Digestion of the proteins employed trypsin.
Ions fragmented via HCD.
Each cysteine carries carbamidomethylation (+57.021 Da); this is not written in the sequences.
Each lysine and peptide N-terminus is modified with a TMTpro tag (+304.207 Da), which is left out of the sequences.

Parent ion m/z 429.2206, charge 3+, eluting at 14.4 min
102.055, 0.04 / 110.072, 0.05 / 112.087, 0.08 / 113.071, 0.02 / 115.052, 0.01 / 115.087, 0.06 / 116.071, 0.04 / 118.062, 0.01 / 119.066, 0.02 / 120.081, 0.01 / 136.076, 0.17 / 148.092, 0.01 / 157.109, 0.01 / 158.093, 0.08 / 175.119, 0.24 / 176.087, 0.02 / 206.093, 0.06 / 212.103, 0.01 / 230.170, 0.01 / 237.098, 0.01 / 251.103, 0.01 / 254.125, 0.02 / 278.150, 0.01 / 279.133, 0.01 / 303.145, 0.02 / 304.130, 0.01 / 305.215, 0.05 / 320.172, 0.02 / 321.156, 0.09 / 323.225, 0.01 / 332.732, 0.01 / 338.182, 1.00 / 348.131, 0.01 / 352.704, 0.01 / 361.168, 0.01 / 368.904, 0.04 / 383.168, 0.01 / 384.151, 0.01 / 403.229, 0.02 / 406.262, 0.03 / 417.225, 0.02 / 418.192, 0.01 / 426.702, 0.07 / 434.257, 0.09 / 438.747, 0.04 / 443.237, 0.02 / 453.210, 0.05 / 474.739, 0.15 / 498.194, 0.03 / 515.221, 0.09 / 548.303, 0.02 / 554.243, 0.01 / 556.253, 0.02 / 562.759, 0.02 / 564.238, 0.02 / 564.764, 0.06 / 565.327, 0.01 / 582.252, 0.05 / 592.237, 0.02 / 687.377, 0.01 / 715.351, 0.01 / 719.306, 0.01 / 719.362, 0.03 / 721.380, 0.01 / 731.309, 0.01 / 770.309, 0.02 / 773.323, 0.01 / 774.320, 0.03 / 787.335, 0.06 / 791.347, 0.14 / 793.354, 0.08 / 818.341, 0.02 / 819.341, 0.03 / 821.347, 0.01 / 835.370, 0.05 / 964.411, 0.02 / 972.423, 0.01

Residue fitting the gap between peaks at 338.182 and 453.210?
Peak-to-peak difference 115.028; matches aspartate (D), residue mass 115.027.

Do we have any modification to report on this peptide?
No.

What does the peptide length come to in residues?
The peptide has 7 residues.

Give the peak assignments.
y(1)+ (175.119); y(2)+ (338.182); y(3)+ (453.210); y(4)+ (582.252); y(6)++ (426.702); b(1)+ (434.257); b(2)+ (548.303); b(3)++ (352.704); b(4)++ (417.225); b(5)++ (474.739); y(1)-H2O+ (157.109); y(1)-NH3+ (158.093); y(2)-H2O+ (320.172); y(2)-NH3+ (321.156); y(4)-H2O+ (564.238); y(5)-NH3++ (361.168); y(6)-NH3+ (835.370); y(6)-NH3++ (418.192); b(3)-NH3+ (687.377); a(1)+ (406.262); int NRED (515.221); imm(E) (102.055); imm(R-NH3) (112.087); imm(Y) (136.076); intact tag (305.215)

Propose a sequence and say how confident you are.
ENREDYR, probability 99%

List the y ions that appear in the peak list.
y1, y2, y3, y4 and y6.

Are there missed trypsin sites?
1, located after R3.